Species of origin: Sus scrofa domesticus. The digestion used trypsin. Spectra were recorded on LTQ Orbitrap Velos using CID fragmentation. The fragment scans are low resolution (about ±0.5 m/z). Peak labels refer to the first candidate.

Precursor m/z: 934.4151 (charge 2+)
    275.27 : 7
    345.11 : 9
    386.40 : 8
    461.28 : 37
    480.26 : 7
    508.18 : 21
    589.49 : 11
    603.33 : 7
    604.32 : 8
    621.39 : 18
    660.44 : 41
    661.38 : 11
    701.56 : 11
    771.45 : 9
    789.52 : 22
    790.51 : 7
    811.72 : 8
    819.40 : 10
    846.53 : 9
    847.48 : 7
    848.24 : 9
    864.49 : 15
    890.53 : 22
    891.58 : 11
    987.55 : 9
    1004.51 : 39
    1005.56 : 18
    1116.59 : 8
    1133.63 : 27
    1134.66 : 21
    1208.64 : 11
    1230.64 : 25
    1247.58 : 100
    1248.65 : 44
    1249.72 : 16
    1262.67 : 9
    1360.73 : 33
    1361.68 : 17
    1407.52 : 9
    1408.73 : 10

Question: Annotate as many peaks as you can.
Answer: 275.27 y2; 345.11 b3; 386.40 y3-H2O; 461.28 y4; 480.26 a4; 508.18 b4; 589.49 y5; 603.33 b5-H2O; 604.32 b5-NH3; 621.39 b5; 660.44 y6; 661.38 y6 13C; 771.45 y7-H2O; 789.52 y7; 790.51 y7 13C; 819.40 y14(2+); 846.53 b7-H2O; 864.49 b7; 890.53 y8; 891.58 y8 13C; 987.55 y9-NH3; 1004.51 y9; 1005.56 y9 13C; 1116.59 y10-NH3; 1133.63 y10; 1134.66 y10 13C; 1208.64 b10; 1230.64 y11-NH3; 1247.58 y11; 1248.65 y11 13C; 1262.67 b11-NH3; 1360.73 y12; 1361.68 y12 13C

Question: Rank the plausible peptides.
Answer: TENYINENTEAQGEQK
Est. probability: 0.99
Also possible: none

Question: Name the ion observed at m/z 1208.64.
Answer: m/z 1208.64: b10, the first 10 residues (TENYINENTE), charge 1+.

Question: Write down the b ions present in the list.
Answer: b3, b4, b5, b7 and b10.

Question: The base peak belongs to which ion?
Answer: The peak at m/z 1247.58 is assigned to y11, which represents the last 11 residues (NENTEAQGEQK), charge 1+.